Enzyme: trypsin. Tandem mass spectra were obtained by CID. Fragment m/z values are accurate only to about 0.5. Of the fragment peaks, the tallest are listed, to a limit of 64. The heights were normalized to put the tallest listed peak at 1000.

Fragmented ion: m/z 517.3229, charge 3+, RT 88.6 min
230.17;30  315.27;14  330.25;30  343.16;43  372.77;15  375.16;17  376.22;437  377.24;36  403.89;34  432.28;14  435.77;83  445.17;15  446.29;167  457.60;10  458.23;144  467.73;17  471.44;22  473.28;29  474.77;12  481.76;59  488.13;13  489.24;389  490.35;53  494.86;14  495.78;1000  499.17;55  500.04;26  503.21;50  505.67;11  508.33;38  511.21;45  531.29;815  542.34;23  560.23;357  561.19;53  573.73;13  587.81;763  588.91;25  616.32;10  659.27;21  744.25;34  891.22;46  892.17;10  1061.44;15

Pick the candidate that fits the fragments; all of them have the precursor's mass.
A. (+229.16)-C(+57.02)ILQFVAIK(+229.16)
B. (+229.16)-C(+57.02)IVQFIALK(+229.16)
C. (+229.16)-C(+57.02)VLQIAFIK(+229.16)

Choice A, (+229.16)-C(+57.02)ILQFVAIK(+229.16). Ion types: b and y; matched: 12 for A, 6 for B and 5 for C.

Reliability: near certain, 99%
Interpreted peaks:
y4 2+: 330.25
y1: 376.22
y1 isotope: 377.24
y5 2+: 403.89
b5 2+: 446.29
y2: 489.24
y2 isotope: 490.35
b6 2+: 495.78
b2: 503.21
parent-H2O 3+: 511.21
b7 2+: 531.29
y3-H2O: 542.34
y3: 560.23
y3 isotope: 561.19
b8 2+: 587.81
y4: 659.27
b4: 744.25
b5: 891.22
b5 isotope: 892.17
b7: 1061.44